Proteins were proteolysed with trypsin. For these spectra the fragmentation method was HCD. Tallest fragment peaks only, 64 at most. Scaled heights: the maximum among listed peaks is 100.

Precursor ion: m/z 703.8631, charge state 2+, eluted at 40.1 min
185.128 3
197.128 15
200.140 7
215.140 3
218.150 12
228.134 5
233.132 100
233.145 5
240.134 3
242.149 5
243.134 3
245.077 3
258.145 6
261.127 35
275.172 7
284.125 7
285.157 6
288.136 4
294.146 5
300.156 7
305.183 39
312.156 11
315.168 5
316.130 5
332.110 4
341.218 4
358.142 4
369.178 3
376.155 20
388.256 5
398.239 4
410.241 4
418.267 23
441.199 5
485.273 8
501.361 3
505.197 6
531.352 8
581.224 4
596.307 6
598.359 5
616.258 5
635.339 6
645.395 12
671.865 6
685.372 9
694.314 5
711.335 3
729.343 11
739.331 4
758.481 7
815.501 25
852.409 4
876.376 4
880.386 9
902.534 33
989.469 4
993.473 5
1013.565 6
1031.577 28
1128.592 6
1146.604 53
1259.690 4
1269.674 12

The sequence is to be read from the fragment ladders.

The precursor ion at m/z 703.8631 carries charge 2+, so its neutral mass is 1405.712 Da.

The y series goes from the C-terminus, and its starting value is water plus a proton (19.018):
y2 218.150: +199.132 = a gap consistent with A + K
y3 305.183: +87.033 = S
y4 418.267: +113.084 = L/I
y5 531.352: +113.085 = L/I
y6 645.395: +114.043 = N
y7 758.481: +113.086 = L/I
y8 815.501: +57.020 = G
y9 902.534: +87.033 = S
y10 1031.577: +129.043 = E
y11 1146.604: +115.027 = D
y12 1259.690: +113.086 = L/I
Remaining mass between the last y ion and MH+: 147.03 = M(+15.99)

Reading the b ions from the N-terminus, with a proton (1.007) as the start:
b2 261.127: +260.120 = a gap consistent with L/I + M(+15.99), or P + Y
b3 376.155: +115.028 = D
b4 505.197: +129.042 = E
b(n) 876.376: +371.179 = a gap, not read here
b(n) 989.469: +113.093 = L/I

Combined: M(+15.99)LDESGLNLLS[199.132 Da]. These steps give only the mass of each gap. L = Leu or Ile.

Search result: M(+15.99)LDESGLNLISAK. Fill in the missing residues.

Gap 199.132 -> AK (199.132)
Peptide mass: 1405.712 Da (calculated).

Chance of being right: 0.99
Marked peaks:
- 218.150: y2
- 305.183: y3
- 418.267: y4
- 531.352: y5
- 645.395: y6
- 758.481: y7
- 815.501: y8
- 902.534: y9
- 1031.577: y10
- 1146.604: y11
- 1259.690: y12
- 261.127: b2
- 376.155: b3
- 505.197: b4
- 876.376: b8
- 989.469: b9
- 200.140: y2-H2O
- 1013.565: y10-H2O
- 1128.592: y11-H2O
- 197.128: b2-CH4SO
- 312.156: b3-CH4SO
- 358.142: b3-H2O
- 441.199: b4-CH4SO
- 233.132: a2
- 671.865: precursor-CH4SO^2
- 228.134: int(LN)
- 240.134: int(SGL-H2O)
- 245.077: int(DE)
- 258.145: int(SGL)
- 285.157: int(GLN)
- 332.110: int(DES)
- 341.218: int(LNL)
- 398.239: int(GLNL)